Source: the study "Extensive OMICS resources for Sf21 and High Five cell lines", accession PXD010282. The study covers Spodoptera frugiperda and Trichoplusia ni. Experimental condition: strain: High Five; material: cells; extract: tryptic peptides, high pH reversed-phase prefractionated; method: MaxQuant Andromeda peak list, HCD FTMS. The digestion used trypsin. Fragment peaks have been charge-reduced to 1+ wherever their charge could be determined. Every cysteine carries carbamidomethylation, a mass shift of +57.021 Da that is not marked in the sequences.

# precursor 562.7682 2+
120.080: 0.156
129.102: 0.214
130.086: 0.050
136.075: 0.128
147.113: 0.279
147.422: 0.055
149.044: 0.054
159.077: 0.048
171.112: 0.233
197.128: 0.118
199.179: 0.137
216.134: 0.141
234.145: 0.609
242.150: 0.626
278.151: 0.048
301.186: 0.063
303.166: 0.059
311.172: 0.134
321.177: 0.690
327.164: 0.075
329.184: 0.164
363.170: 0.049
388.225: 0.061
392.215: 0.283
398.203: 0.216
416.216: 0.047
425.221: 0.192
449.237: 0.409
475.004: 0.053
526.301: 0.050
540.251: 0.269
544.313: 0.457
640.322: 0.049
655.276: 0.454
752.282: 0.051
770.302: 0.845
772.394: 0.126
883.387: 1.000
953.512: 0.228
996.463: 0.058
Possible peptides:
1. GAILDN(deam)DFMK	very high
PTMs: deamidation on N6
Molecular formula: C49H77N11O17S
Monoisotopic mass: 1123.5220 Da
Explained intensity: 47%
Protein match: cGMP-dependent protein kinase (LOC113492093, A0A7E5VA99)
Residues: 170-179
Species: Trichoplusia ni
Observed mass: 1123.522 Da
Order not fixed by the main ion series: G1-A2
Peaks accounted for: 120.080 is F immonium | 129.102 is y1-18 | 130.086 is y1-17 | 147.113 is y1 | 242.150 is b3 | 278.151 is y2 | 425.221 is y3 | 540.251 is y4 | 655.276 is y5 | 770.302 is y6 | 883.387 is y7 | 996.463 is y8